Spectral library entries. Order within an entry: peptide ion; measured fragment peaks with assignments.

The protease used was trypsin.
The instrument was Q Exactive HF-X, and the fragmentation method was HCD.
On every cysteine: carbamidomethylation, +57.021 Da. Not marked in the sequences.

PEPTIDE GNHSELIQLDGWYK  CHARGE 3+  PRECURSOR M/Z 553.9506
101.073/28 = immonium Q
102.057/12 = immonium E
110.073/17 = immonium H
120.083/96
129.104/35 = y(1)-H2O
130.088/18 = y(1)-NH3
136.078/43 = immonium Y
143.084/12
143.120/11
147.115/28 = y(1)
157.136/66
159.094/25 = immonium W
166.089/44
169.100/12
169.136/15
175.121/15
185.131/58
185.167/27
197.131/22
199.183/20
201.126/10
213.163/23
215.142/20
221.131/13
227.179/10
233.135/31
242.152/16
243.137/12
284.200/10
305.654/16
310.180/40 = y(2)
314.176/34
353.685/11
359.140/13 = internal DGW
362.197/21
411.203/14
427.260/18
446.226/17 = y(7)-H2O^2+
525.207/30 = b(5)
535.270/15 = y(4)-H2O
567.296/61
593.277/11
610.307/18 = a(6)
615.399/12
620.283/17 = b(6)-H2O
626.330/23
635.336/13
638.298/100 = b(6)
668.312/48 = y(5)
675.371/14
680.382/38
728.481/13
734.868/11
751.385/24 = b(7)
766.358/12
781.397/50 = y(6)
793.467/22
826.391/10
841.562/12
879.440/15 = b(8)
892.436/44 = y(7)-NH3
893.462/31
909.461/23 = y(7)
922.508/22
Confidence: confident

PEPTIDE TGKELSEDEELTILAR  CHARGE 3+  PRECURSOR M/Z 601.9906
101.073/6
102.057/26 = immonium E
110.073/5
129.104/13
143.120/3
159.079/5 = b(2)
173.131/20 = internal LS-CO
175.122/17 = y(1)
186.126/4 = internal GK
187.147/20 = internal LT-CO
197.131/4 = internal LT-H2O
199.183/20 = internal IL-CO
201.126/8 = internal LS
215.142/15 = internal LT
217.085/8 = internal SE
227.179/9 = internal IL
229.132/4 = y(2)-NH3
245.080/11 = internal ED
246.160/18 = y(2)
247.114/4
259.096/5 = internal EE
300.946/4
332.113/4 = internal SED
342.218/4 = y(3)-NH3
359.245/44 = y(3)
374.127/6 = internal EDE
398.208/3 = b(4)-H2O
399.183/3
416.221/8 = b(4)
430.710/9 = b(8)^2+
472.331/46 = y(4)
482.224/4
495.233/6 = b(9)^2+
510.219/4
520.939/9
526.295/5
527.244/4
529.304/16 = b(5)
550.745/3 = b(10)-H2O^2+
559.755/7 = b(10)^2+
573.380/100 = y(5)
590.203/4
594.299/4
616.343/7 = b(6)
668.455/5 = y(6)-H2O
686.465/42 = y(6)
695.844/9
725.384/12
727.370/4 = b(7)-H2O
745.382/7 = b(7)
780.409/6
780.904/18
789.410/3
797.509/6
802.906/4
803.405/4
815.511/19 = y(7)
860.411/12 = b(8)
971.441/4 = b(9)-H2O
989.453/12 = b(9)
1051.589/17
1059.569/4
1100.483/5 = b(10)-H2O
1118.499/17 = b(10)
Confidence: confident

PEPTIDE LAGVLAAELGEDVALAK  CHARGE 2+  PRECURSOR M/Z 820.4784
110.073/5
118.088/5
129.104/8 = y(1)-H2O
136.078/100
147.115/4 = y(1)
185.131/7 = b(2)
217.137/8
218.154/5 = y(2)
228.137/6 = internal AGV
237.127/18
242.153/17 = b(3)
245.132/9
265.122/13
270.185/5 = internal GVL
281.154/31
291.175/6
300.930/7
313.228/25 = y(3)-H2O
315.233/7
328.170/21
341.223/21 = b(4)
346.182/12
357.129/5
375.139/8
382.203/4
402.277/6 = y(4)
412.261/11
426.318/6
454.308/5 = b(5)
483.302/4
501.344/5 = y(5)
525.350/5 = b(6)
597.291/6
625.284/10
626.326/9
725.427/4 = b(8)
736.319/4
754.330/11
802.442/19 = y(8)
858.911/6
859.401/5
867.916/16
894.467/5
894.946/4
903.456/9
908.445/11
915.526/10 = y(9)
917.451/52
940.405/5
1025.521/6
1030.998/3
1039.509/10
1044.571/12 = y(10)
1053.495/4
1068.021/4
1072.021/4
1081.034/12
1081.536/19
1082.020/7
1090.039/7
1115.611/21 = y(11)
1186.650/21 = y(12)
1299.735/17 = y(13)
1425.741/3
Confidence: confident